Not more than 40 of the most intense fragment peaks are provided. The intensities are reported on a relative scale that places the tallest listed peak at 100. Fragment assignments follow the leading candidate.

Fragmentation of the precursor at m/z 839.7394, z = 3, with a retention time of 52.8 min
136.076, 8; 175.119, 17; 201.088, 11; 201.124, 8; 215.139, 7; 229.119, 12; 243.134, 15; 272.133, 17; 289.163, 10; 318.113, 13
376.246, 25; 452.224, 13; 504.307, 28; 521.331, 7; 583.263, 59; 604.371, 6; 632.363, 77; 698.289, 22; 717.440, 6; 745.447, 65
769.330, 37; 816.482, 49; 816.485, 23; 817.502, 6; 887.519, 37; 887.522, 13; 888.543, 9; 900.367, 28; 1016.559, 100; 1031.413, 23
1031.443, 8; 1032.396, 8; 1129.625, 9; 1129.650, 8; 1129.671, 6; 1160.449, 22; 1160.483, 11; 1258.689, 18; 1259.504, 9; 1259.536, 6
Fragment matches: y(1) +R at 175.119, y(2) +N at 289.163, y(3) +Y at 452.224, y(4) +M at 583.263, y(5) +D at 698.289, y(6) +A at 769.330, y(7) +M at 900.367, y(8) +M at 1031.413, y(9) +E at 1160.449, b(1) +(itraq8)-A at 376.246, b(2) +Q at 504.307, b(3) +Q at 632.363, b(4) +L at 745.447, b(5) +A at 816.485, b(6) +A at 887.522, b(7) +E at 1016.559, b(8) +L at 1129.650, b(9) +E at 1258.689, y(2)-NH3 at 272.133, a(3) at 604.371, int. AE at 201.088, int. EV-CO at 201.124, int. EL-CO at 215.139, int. EV at 229.119, int. EL at 243.134, int. MAD at 318.113, imm Y at 136.076
Proposed sequence: (itraq8)-AQQLAAELEVEMMADMYNR (99%)
Molecular formula: C99[13C]7H173N28[15N]O35S3
Protein: Mitochondrial import inner membrane translocase subunit (TIMM10, A0ABI7ZAG0)
Protein positions: 6-24
Taxon: Felis catus
Order taken from the database: none

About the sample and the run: Organism(s): Felis catus. Cats were orally infected with Toxoplasma gondii PRU cysts or given PBS, and six organs were harvested on day 7 post-infection. iTRAQ 8-plex proteomics compared infected and control cats in each organ. Experimental condition: time: 7 days post-infection. The sample was digested using trypsin. Mass spectrometer used: TripleTOF 5600.